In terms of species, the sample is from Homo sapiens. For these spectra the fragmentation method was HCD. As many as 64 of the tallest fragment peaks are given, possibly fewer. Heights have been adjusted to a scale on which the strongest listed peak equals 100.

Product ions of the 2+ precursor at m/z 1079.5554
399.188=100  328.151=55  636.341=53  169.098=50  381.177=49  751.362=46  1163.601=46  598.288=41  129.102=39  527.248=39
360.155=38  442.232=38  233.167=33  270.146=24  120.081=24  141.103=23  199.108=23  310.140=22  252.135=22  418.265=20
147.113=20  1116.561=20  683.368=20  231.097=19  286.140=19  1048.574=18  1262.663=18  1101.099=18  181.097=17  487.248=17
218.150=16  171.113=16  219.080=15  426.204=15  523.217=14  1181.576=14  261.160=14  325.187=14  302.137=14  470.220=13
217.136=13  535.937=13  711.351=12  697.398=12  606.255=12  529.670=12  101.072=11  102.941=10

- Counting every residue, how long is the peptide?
  The peptide is 21 residues long.

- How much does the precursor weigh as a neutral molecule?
  (m/z − 1.00728) × 2 = 2157.096 Da.

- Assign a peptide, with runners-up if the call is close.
  APTEAQLNAVDALIDSMSLAK (0.99)

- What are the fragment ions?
  101.072 [imm Q]; 129.102 [y1-H2O+]; 141.103 [a2+]; 147.113 [y1+]; 169.098 [b2+]; 171.113 [int. AV]; 181.097 [int. PT-H2O]; 199.108 [int. PT]; 218.150 [y2+]; 219.080 [int. SM]; 231.097 [int. TE]; 252.135 [b3-H2O+]; 270.146 [b3+]; 286.140 [int. AVD]; 302.137 [int. TEA]; 310.140 [int. PTE-H2O]; 328.151 [int. PTE]; 381.177 [b4-H2O+]; 399.188 [b4+]; 418.265 [y4+]; 442.232 [a5+]; 470.220 [b5+]; 527.248 [int. PTEAQ]; 598.288 [b6+]; 636.341 [y6+]; 751.362 [y7+]; 1048.574 [y10+]; 1163.601 [y11+]; 1181.576 [b12+]; 1262.663 [y12+]